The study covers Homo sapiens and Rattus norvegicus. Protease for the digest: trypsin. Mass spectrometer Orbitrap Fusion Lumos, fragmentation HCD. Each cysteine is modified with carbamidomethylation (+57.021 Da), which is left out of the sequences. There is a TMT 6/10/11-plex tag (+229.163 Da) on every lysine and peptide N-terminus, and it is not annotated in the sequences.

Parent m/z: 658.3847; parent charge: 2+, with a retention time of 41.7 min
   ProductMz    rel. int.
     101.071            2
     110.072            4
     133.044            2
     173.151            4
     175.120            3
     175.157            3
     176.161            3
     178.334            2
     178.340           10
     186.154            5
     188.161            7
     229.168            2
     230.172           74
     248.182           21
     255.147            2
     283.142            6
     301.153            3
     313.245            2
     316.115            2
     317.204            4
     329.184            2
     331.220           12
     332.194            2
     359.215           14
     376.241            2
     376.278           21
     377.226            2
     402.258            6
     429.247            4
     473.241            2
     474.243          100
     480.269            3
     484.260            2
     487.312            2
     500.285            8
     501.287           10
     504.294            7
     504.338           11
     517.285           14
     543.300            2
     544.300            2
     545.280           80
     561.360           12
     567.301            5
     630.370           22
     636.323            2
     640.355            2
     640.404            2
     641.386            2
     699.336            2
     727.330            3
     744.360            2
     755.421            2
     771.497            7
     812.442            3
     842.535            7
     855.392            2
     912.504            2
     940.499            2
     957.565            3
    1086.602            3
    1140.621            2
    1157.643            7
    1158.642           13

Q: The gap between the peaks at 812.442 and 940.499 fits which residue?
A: The step is 128.057; glutamine (Q) has residue mass 128.059 and matches it.

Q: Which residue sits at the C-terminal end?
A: Residue: lysine (K).

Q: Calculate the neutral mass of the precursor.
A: 1314.755 Da, found by subtracting 1.00728 from the m/z and multiplying the difference by 2.

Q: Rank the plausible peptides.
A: EDALPGQK, almost certain, 99%

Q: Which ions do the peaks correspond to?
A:
- imm Q, 101.071
- cleaved tag, 230.172
- int. PGQ, 283.142
- a(1), 331.220
- b(1), 359.215
- y(1), 376.278
- b(2), 474.243
- y(2)-NH3, 487.312
- y(2), 504.338
- a(3), 517.285
- b(3), 545.280
- y(3), 561.360
- b(4)-H2O, 640.355
- y(4)-H2O, 640.404
- y(4)-NH3, 641.386
- b(5), 755.421
- y(5), 771.497
- b(6), 812.442
- y(6), 842.535
- a(7), 912.504
- b(7), 940.499
- y(7), 957.565

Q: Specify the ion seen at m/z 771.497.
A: The signal at m/z 771.497 corresponds to y(5), namely the last 5 residues (LPGQK), charge 1+.